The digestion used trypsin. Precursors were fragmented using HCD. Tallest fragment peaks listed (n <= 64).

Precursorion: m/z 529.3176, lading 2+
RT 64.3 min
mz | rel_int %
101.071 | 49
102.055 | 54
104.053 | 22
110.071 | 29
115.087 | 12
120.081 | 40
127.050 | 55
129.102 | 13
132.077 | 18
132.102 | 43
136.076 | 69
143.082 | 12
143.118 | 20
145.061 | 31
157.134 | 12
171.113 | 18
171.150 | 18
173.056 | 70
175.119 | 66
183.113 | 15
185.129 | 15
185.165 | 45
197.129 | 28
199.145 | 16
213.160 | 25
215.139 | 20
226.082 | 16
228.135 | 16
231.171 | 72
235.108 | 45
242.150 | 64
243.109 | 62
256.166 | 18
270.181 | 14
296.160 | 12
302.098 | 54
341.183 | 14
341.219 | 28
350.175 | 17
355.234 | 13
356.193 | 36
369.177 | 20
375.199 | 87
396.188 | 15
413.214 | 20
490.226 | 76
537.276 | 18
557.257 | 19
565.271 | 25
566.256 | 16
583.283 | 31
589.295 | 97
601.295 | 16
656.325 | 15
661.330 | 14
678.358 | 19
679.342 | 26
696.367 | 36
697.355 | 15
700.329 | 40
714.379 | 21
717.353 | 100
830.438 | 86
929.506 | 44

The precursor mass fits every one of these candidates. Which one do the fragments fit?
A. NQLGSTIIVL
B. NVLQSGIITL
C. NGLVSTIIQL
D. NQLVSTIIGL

The answer is A, NQLGSTIIVL.

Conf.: firm
Ion assignments: y1 at 132.10, y2 at 231.17, b2 at 243.11, b3 at 356.19, b4 at 413.21, b6 at 601.30, b7 at 714.38, y2-H2O at 213.16, b2-NH3 at 226.08, b4-NH3 at 396.19, b6-H2O at 583.28, b7-H2O at 696.37, b7-NH3 at 697.36, Imm-Q at 101.07